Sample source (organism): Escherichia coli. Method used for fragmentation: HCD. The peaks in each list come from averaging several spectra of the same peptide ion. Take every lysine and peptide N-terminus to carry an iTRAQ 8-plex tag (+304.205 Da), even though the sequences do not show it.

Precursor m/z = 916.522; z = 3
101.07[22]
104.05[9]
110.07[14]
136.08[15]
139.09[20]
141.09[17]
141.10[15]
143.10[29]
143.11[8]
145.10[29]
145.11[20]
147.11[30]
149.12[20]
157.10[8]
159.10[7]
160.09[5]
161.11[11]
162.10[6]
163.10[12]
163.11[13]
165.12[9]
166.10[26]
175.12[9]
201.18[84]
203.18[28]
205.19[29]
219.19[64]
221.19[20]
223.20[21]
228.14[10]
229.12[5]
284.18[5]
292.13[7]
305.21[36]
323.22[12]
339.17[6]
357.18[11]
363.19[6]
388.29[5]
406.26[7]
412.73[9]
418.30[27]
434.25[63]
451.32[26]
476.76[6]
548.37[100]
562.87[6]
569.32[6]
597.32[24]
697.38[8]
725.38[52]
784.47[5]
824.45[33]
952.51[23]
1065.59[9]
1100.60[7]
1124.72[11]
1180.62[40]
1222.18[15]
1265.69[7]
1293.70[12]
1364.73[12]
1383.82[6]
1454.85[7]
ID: EYQVQLDIAMQSGKPK - very strong, 99%
Explained intensity: 45%
Protein match: Elongation factor Ts (tsf, P0A6P1)
Location: 194-209
Taxon: Escherichia coli
Order not fixed by the main ion series: M10-Q11, S12-K14
Peak identities: 101.07 = immonium Q, 104.05 = immonium M, 136.08 = immonium Y, 305.21 = intact tag, 357.18 = int QLD, 406.26 = a1+, 434.25 = b1+, 451.32 = y1+, 548.37 = y2+, 562.87 = y5++, 569.32 = a2+, 597.32 = b2+, 697.38 = a3+, 725.38 = b3+, 784.47 = y9++, 824.45 = b4+, 952.51 = b5+, 1065.59 = b6+, 1100.60 = b14++, 1124.72 = y5+, 1180.62 = b7+, 1265.69 = a8+, 1293.70 = b8+, 1364.73 = b9+, 1383.82 = y7+, 1454.85 = y8+